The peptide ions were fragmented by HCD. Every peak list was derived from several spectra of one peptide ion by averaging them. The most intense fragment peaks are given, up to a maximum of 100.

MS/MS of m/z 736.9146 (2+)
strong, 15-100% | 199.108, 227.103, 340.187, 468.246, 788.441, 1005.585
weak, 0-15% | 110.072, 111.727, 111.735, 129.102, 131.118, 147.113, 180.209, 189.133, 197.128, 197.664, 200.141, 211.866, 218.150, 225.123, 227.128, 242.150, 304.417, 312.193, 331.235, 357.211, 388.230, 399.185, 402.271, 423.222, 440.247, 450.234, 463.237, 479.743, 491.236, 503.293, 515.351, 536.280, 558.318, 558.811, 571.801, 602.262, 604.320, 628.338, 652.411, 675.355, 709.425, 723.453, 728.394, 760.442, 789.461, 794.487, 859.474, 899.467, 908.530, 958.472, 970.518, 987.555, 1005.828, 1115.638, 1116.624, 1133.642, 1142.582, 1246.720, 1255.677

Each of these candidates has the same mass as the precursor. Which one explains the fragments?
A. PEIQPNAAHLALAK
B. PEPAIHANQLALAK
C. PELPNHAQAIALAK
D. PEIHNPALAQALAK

A, which is PEIQPNAAHLALAK.

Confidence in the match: 99%
Assigned peaks: 110.072 imm H; 129.102 y1-H2O; 147.113 y1; 199.108 a2; 200.141 y2-H2O; 218.150 y2; 227.103 b2; 242.150 int(IQ); 312.193 a3; 331.235 y3; 340.187 b3; 402.271 y4; 440.247 a4; 450.234 b4-H2O; 468.246 b4; 479.743 b9 2+; 491.236 int(PNAAH); 503.293 y10 2+; 515.351 y5; 536.280 b10 2+; 558.811 y11-NH3 2+; 571.801 b11 2+; 604.320 int(PNAAHL); 628.338 b12 2+; 652.411 y6; 723.453 y7; 728.394 parent-NH3 2+; 794.487 y8; 908.530 y9; 958.472 b9; 1005.585 y10; 1116.624 y11-NH3; 1133.642 y11; 1142.582 b11; 1246.720 y12; 1255.677 b12